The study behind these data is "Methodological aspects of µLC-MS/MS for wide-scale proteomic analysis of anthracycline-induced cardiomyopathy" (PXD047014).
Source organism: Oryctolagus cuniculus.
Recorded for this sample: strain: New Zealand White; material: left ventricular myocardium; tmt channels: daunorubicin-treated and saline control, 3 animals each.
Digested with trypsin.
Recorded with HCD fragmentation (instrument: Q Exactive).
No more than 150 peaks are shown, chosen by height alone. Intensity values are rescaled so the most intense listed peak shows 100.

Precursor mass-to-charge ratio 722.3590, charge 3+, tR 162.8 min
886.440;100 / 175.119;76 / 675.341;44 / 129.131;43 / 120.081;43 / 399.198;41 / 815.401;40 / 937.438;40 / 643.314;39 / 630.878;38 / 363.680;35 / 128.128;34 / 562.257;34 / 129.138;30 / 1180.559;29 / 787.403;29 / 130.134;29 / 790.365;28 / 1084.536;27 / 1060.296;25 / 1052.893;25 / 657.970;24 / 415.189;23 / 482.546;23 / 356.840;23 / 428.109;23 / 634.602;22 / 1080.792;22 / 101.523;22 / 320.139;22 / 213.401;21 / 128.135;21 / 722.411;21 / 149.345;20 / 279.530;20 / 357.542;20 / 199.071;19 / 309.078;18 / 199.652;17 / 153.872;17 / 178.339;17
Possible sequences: {"RGTGGVDTAAVGSVFDISNADR": "probable"}
Modifications: none | Formula: C89H145N29O34 | Precursor mass error: +2.0 ppm | Explained intensity: 59% | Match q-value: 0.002 | From protein: Creatine kinase M-type (CKM, P00563) | Protein's organism: Oryctolagus cuniculus | Measured neutral mass: 2164.055 Da | Residues whose order the peaks leave open: R1-D7, T8-A9, G12-V14, S18-D21
Peaks accounted for:
m/z 175.119: y1
m/z 562.257: y5
m/z 675.341: y6
m/z 790.365: y7
m/z 937.438: y8
m/z 1180.559: y11
m/z 643.314: b7
m/z 815.401: b9
m/z 886.440: b10
m/z 363.680: b8-H2O²⁺
m/z 399.198: b9-H2O²⁺
m/z 787.403: a9
m/z 120.081: imm. F
m/z 128.128: tag reporter
m/z 128.135: tag reporter
m/z 129.131: tag reporter
m/z 129.138: tag reporter
m/z 130.134: tag reporter